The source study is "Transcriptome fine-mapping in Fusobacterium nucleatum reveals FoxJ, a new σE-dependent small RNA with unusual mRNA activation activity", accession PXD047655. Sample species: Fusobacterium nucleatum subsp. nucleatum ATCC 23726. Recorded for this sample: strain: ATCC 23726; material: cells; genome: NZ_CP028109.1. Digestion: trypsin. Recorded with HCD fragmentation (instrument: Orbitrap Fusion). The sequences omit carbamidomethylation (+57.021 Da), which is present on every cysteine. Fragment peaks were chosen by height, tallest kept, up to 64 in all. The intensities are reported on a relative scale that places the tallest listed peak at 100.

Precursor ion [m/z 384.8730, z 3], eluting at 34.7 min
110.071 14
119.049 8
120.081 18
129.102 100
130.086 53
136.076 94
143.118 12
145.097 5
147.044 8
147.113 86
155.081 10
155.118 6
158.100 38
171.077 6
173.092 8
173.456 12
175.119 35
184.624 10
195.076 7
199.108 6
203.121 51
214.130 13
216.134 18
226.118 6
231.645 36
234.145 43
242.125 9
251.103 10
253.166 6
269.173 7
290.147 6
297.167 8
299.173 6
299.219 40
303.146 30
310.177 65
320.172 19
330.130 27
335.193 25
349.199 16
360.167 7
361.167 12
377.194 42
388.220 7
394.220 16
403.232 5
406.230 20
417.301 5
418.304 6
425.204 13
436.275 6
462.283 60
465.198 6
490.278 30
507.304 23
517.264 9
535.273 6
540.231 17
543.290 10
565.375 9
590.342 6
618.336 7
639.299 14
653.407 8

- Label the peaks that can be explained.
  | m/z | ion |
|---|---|
| 129.102 | y1-H2O |
| 136.076 | imm Y |
| 147.113 | y1 |
| 462.283 | a4 |
| 130.086 | y1-NH3 |
| 234.145 | y2 |
| 377.194 | b3 |
| 490.278 | b4 |
| 303.146 | b2-NH3 |
| 335.193 | y3 |
| 406.230 | y4 |
| 320.172 | b2 |
| 216.134 | y2-H2O |
| 349.199 | a3 |
| 517.264 | y5-H2O |
| 388.220 | y4-H2O |
| 360.167 | b3-NH3 |
| 618.336 | b5 |
| 299.173 | int GIQ |
| 590.342 | a5 |
| 535.273 | y5 |

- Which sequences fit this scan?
  - YRGIQEATSK, 99%

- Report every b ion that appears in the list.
  b2, b3, b4 and b5.

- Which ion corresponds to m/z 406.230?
  At m/z 406.230: y4, corresponding to the last 4 residues (ATSK), charge 1+.

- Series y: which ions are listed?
  y1, y2, y3, y4 and y5.

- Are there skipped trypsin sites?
  After R2; 1 in total.